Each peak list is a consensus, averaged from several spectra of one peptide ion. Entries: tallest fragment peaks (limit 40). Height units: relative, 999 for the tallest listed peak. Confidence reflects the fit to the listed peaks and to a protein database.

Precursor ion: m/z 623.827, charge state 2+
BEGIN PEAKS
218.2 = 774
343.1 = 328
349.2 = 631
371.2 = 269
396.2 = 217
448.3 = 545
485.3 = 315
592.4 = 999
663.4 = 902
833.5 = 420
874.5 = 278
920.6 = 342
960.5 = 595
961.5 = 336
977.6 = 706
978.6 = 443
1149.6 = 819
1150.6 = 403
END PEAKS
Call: PATGSSGLQVMAK [firm]
Modified residues: none; Theoretical neutral mass: 1245.6387 Da; Intensity explained: 67%; Bond coverage: 7 of 12; Order not fixed by the main ion series: A2-T3, S6-Q9, A12-K13
Peak labels: y12 at 1149.6, y2 at 218.2, y10 at 977.6, y3 at 349.2, y10-NH3 at 960.5, y4 at 448.3, y10 isotope at 978.6, y8 at 833.5, y12 isotope at 1150.6, y9 at 920.6, y10-NH3 isotope at 961.5, b5-H2O at 396.2

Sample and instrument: Sample from Zea mays. Fragmentation was carried out by HCD. Fragment m/z values are accurate only to about 0.5.